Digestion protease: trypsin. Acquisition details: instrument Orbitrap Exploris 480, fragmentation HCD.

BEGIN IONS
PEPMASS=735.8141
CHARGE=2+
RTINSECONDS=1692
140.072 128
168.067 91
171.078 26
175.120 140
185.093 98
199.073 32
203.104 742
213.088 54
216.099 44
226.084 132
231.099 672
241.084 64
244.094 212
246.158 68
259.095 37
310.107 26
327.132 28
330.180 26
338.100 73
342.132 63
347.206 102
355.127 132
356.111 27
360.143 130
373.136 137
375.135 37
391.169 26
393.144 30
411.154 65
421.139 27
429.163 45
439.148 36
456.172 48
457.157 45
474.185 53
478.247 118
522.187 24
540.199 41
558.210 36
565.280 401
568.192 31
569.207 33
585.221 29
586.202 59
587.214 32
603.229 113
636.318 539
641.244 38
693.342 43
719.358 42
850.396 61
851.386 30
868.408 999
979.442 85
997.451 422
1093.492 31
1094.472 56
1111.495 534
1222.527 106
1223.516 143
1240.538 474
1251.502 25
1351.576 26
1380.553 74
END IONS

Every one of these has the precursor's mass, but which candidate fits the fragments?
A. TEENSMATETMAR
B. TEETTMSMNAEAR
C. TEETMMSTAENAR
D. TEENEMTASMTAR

Final answer: D, TEENEMTASMTAR.

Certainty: near certain
Fragment ions: 175.120 y1, 246.158 y2, 347.206 y3, 478.247 y4, 565.280 y5, 636.318 y6, 868.408 y8, 997.451 y9, 1111.495 y10, 1240.538 y11, 231.099 b2, 360.143 b3, 474.185 b4, 603.229 b5, 330.180 y3-NH3, 719.358 y7-H2O, 850.396 y8-H2O, 851.386 y8-NH3, 979.442 y9-H2O, 1093.492 y10-H2O, 1094.472 y10-NH3, 1222.527 y11-H2O, 1223.516 y11-NH3, 1351.576 y12-H2O, 213.088 b2-H2O, 342.132 b3-H2O, 456.172 b4-H2O, 457.157 b4-NH3, 585.221 b5-H2O, 586.202 b5-NH3, 203.104 a2, 216.099 int EN-CO, 226.084 int EN-H2O, 241.084 int EE-H2O, 244.094 int EN, 259.095 int EE, 355.127 int EEN-H2O, 373.136 int EEN, 375.135 int NEM, 391.169 int MTAS